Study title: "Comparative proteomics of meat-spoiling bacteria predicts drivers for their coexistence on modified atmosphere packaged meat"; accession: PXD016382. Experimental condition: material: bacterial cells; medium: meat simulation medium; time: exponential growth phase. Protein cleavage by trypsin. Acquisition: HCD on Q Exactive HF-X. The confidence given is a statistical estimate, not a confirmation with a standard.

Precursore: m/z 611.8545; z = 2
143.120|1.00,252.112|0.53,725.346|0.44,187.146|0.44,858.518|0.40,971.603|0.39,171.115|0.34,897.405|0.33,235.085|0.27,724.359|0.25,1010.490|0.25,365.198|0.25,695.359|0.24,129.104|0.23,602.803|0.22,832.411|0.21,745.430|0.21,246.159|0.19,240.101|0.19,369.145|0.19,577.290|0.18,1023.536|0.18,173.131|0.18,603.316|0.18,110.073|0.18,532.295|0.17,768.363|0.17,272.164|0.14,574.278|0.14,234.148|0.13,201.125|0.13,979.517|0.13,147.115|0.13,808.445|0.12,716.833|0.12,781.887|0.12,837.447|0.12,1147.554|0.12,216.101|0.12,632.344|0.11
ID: NHLLLNEITR
Confidence: 90%
Modifications: none; Chemical formula: C53H91N17O16; Theoretical neutral mass: 1221.6830 Da; Mass error: +9.4 ppm; Intensity explained: 25%; Bond coverage: 4 of 9; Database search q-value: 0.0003; Neutral mass: 1221.694 Da
Ion assignments:
- imm H, 110.073
- b2-NH3, 235.085
- b2, 252.112
- b3, 365.198
- y5, 632.344
- y6, 745.430
- y7, 858.518
- y8, 971.603
Likely interfering peptide: GITINTSHIEYETEAR (3+), giving b2 171.115, y2 246.159, b3 272.164, y6 768.363, y7 897.405, y8 1010.490, y9 1147.554